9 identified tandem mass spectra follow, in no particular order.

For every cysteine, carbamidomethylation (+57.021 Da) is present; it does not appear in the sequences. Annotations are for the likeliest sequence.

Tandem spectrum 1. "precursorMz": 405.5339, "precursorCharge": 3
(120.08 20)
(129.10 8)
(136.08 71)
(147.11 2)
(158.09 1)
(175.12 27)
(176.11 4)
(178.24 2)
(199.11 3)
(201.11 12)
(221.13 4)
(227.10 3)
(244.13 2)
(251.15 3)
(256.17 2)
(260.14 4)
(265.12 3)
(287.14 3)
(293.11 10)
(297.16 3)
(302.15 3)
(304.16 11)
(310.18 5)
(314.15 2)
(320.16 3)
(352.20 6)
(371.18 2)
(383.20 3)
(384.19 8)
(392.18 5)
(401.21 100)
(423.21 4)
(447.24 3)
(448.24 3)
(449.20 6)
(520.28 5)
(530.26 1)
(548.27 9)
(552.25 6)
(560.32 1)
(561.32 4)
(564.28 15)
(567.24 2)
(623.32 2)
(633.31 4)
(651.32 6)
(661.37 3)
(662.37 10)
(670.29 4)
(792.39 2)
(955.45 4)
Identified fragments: y1 +R 175.12; y2 +E 304.16; y3 +P 401.21; y3(2+) 201.11; y4 +Y 564.28; y6 +EV 792.39; y7 +Y 955.45; b2 +MK 260.14; b3 +Y 423.21; b4 +E 552.25; b5 +V 651.32; y1-17 158.09; y2-17 287.14; y3-18 383.20; y3-17 384.19; b5-18 633.31; a5 623.32; internal PE-28 199.11; internal PE 227.10; internal YE-28 265.12; internal YE 293.11; internal YEV 392.18; internal KYEV 520.28; imm Y 136.08
Peptide matches:
* MKYEVYPER, 0.99
Modifications: none | Molecular formula: C55H83N13O16S | Mass error: -0.2 ppm | Intensity explained: 73% | Source protein: Carboxylic ester hydrolase (LOC113497045, A0A7E5VVH3) | Residues: 508-516 | Protein's organism: Trichoplusia ni

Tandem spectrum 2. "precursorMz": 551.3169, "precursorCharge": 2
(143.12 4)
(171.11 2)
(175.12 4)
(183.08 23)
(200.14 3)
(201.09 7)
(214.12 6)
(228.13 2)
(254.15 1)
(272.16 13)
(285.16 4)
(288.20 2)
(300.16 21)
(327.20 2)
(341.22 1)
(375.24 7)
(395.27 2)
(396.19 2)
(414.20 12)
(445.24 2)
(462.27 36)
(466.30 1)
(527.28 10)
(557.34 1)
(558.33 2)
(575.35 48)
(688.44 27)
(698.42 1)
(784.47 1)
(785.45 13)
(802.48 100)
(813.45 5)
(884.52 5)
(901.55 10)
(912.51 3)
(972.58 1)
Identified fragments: y1 +R 175.12; y2 +L 288.20; y3 +S 375.24; y4 +S 462.27; y5 +L 575.35; y6 +L 688.44; y7 +N 802.48; y8 +V 901.55; y9 +A 972.58; b2 +[Acetyl]-SA 201.09; b3 +V 300.16; b4 +N 414.20; b5 +L 527.28; y4-17 445.24; y5-18 557.34; y5-17 558.33; y7-18 784.47; y7-17 785.45; y8-17 884.52; b2-18 183.08; b4-18 396.19; a3 272.16; internal AV-28 143.12; internal AV 171.11; internal NL-28 200.14; internal VN 214.12; internal NL 228.13; internal AVN 285.16; internal VNL 327.20; internal NLL 341.22
Peptide matches:
* [Acetyl]-SAVNLLSSLR, 0.99
Modifications: acetylation on the N-terminus | Molecular formula: C47H84N14O16 | Mass error: +0.2 ppm | Intensity explained: 96% | Source protein: Eukaryotic translation initiation factor 4E transporter isoform X3 (LOC118275070, A0A9R0EWP6) | Residues: 2-11 | Protein's organism: Spodoptera frugiperda

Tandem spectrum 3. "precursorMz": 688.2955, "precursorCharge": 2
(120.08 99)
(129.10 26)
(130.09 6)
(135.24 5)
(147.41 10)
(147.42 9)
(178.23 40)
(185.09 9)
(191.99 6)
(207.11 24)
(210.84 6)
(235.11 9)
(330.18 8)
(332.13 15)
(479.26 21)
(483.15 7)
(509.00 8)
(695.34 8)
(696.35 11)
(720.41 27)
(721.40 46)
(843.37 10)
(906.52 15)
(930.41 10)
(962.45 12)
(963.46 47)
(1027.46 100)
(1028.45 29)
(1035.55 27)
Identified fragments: y4 479.26; y6 +TD 695.34; b2 +FS 235.11; y1-18 129.10; y1-17 130.09; y9-64 962.45; b3-18 332.13; a2 207.11; imm F 120.08
Peptide matches:
* FSDPSM[Oxidation]TDAFNK, 0.90
Modifications: oxidation on M6 | Molecular formula: C59H86N14O22S | Mass error: +0.2 ppm | Intensity explained: 34% | Source protein: Uncharacterized protein LOC113502771 (LOC113502771, A0A7E5WHU1) | Residues: 323-334 | Protein's organism: Trichoplusia ni

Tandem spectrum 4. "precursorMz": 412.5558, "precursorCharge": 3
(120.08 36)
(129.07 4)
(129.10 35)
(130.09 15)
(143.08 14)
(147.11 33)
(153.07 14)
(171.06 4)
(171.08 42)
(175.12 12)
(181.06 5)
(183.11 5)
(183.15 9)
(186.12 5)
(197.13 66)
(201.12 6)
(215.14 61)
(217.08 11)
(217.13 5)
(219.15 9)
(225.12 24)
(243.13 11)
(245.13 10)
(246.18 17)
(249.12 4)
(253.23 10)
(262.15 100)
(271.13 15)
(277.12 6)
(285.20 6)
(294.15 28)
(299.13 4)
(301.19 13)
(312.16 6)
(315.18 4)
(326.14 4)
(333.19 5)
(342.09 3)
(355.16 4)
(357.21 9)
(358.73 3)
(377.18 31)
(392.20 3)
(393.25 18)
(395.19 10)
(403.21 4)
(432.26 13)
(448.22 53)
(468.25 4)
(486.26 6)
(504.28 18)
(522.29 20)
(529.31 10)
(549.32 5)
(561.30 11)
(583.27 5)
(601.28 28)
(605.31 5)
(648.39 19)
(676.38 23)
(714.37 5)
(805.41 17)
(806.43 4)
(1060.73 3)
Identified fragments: y1 +K 147.11; y2 +V 246.18; y3 +F 393.25; y3(2+) 197.13; y4 +E 522.29; b4 486.26; b5 +D 601.28; b6 +L 714.37; y1-18 129.10; y1-17 130.09; y4-18 504.28; b3-18 355.16; b4-18 468.25; b5-18 583.27; a2 217.08; internal KLD 357.21; imm F 120.08
Peptide matches:
* DEKLDLEFVK, 0.99
Modifications: none | Molecular formula: C56H90N12O19 | Mass error: +0.8 ppm | Intensity explained: 33% | Source protein: UDP-glucose:glycoprotein glucosyltransferase (LOC113492729, A0A7E5VCZ8) | Residues: 583-592 | Protein's organism: Trichoplusia ni

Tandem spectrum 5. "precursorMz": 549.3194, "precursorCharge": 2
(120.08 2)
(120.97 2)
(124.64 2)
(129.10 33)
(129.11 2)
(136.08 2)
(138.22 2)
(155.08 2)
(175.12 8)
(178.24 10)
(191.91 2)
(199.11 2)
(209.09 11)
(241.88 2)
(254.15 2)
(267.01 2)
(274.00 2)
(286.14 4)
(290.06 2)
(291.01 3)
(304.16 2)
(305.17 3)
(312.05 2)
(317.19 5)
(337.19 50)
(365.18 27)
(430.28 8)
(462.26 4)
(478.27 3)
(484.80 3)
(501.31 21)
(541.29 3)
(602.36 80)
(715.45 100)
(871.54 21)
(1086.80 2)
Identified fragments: y1 +R 175.12; y3 +AA 317.19; y4 +L 430.28; y5 +A 501.31; y6 +T 602.36; y7 +L 715.45; y9 +GV 871.54; y10(2+) +P 484.80; b2-18 209.09; b4-18 365.18; b5-18 478.27; a2 199.11; internal PG 155.08
Peptide matches:
* EPGVLTALAAR, 0.99
Modifications: none | Molecular formula: C48H84N14O15 | Mass error: +0.2 ppm | Intensity explained: 67% | Source protein: PHD and RING finger domain-containing protein 1-like (LOC113500189, A0A7E5W7U6) | Protein's organism: Trichoplusia ni

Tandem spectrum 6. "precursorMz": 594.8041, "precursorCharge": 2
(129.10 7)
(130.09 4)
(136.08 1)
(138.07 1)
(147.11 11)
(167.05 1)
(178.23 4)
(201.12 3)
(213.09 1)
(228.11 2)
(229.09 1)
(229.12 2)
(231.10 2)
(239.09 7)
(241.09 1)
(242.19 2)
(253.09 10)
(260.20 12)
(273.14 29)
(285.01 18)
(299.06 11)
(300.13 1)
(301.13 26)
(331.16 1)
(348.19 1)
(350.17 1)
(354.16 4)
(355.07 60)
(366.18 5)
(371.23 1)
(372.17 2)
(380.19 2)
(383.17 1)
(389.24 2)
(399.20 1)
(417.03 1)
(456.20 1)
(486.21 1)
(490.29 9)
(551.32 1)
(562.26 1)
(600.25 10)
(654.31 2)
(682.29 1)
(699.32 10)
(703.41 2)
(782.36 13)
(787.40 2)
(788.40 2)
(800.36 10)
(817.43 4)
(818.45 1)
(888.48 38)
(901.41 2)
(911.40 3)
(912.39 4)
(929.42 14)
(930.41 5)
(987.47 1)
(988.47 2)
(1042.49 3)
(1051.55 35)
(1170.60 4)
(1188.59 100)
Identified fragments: y1 +K 147.11; y2 +L 260.20; y3 +E 389.24; y4 +T 490.29; y6 +NV 703.41; y7 +N 817.43; y8 +A 888.48; y9 +Y 1051.55; b2 +HY 301.13; b3 +A 372.17; b4 +N 486.21; b5 +N 600.25; b6 +V 699.32; b6(2+) 350.17; b7 +T 800.36; b8 +E 929.42; b9 +L 1042.49; y1-18 129.10; y1-17 130.09; y2-18 242.19; y3-18 371.23; b3-18 354.16; b6-17 682.29; b7-18 782.36; b8-18 911.40; b8-17 912.39; b8-18(2+) 456.20; a2 273.14; a8 901.41; prec 1188.59; internal VT 201.12; internal TE-18 213.09; internal NN 229.09; internal TE 231.10; internal ANN 300.13; internal ANNV 399.20; imm Y 136.08
Peptide matches:
* HYANNVTELK, 0.99
Modifications: none | Molecular formula: C52H81N15O17 | Mass error: +0.1 ppm | Intensity explained: 71% | Source protein: Probable rRNA-processing protein EBP2 homolog (LOC113495264, A0A7E5VN60) | Residues: 42-51 | Protein's organism: Trichoplusia ni

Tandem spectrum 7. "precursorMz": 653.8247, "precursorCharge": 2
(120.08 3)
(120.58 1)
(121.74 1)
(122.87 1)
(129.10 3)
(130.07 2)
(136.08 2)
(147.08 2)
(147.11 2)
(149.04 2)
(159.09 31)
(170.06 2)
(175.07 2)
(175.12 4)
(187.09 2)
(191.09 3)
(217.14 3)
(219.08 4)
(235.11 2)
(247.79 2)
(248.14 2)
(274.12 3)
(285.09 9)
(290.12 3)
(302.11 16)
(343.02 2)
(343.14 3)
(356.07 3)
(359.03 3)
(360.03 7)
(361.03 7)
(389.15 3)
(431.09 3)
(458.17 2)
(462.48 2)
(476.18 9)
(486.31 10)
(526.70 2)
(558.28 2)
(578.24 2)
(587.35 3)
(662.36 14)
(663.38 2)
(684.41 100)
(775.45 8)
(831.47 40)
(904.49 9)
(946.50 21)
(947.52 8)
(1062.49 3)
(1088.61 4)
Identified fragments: y1 +R 175.12; y4 +PLT 486.31; y5 +T 587.35; y6 +P 684.41; y7 +F 831.47; y8 +D 946.50; b2 +SS 175.07; b4 +WD 476.18; y9-17(2+) 558.28; b3-18 343.14; b4-18 458.17; a2 147.08; internal SW 274.12; internal WD 302.11; internal SWD 389.15; imm F 120.08; imm W 159.09
Peptide matches:
* SSWDFPTPLTR, 0.99
Modifications: none | Molecular formula: C60H87N15O18 | Mass error: -0.4 ppm | Intensity explained: 67%

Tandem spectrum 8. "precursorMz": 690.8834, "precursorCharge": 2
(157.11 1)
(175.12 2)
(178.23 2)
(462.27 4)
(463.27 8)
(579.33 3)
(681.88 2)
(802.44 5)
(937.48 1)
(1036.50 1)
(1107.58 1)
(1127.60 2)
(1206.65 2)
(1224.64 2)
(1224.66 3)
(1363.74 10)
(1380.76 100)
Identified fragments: y1 +R 175.12; y8 802.44; y11 +PID 1127.60; y12 +P 1224.66; b5 579.33; b9 937.48; b11 +VA 1107.58; b12 +V 1206.65; y1-18 157.11; prec-18(2+) 681.88; prec 1380.76
Peptide matches:
* RPPIDSEAAVAVR, 0.90
Modifications: none | Molecular formula: C59H101N19O19 | Mass error: +0.1 ppm | Intensity explained: 82% | Source protein: Delta(14)-sterol reductase (LOC113505366, A0A7E5WSQ4) | Residues: 97-109 | Protein's organism: Trichoplusia ni

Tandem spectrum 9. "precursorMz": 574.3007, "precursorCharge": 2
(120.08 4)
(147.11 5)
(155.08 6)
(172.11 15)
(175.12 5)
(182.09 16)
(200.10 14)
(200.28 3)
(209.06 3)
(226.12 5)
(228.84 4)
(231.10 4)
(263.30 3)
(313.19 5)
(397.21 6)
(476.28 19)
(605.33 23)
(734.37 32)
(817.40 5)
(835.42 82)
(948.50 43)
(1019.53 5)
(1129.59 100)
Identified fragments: y1 +R 175.12; y4 +TLS 476.28; y5 +E 605.33; y6 +E 734.37; y7 +T 835.42; y8 +I 948.50; y9 +A 1019.53; b2 +QA 200.10; b3 +I 313.19; y7-18 817.40; b2-18 182.09; b4-17 397.21; a2 172.11; internal TE 231.10
Peptide matches:
* QAITEETLSR, 0.99
Modifications: none | Molecular formula: C47H82N14O19 | Mass error: -1.1 ppm | Intensity explained: 67% | Source protein: Uncharacterized protein LOC113503390 (LOC113503390, A0A7E5WL96) | Residues: 695-704 | Protein's organism: Trichoplusia ni

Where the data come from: Species listed for the study: Spodoptera frugiperda and Trichoplusia ni. Protein cleavage by trypsin. The peak lists were processed by MaxQuant, which moves fragments of known charge to their 1+ m/z.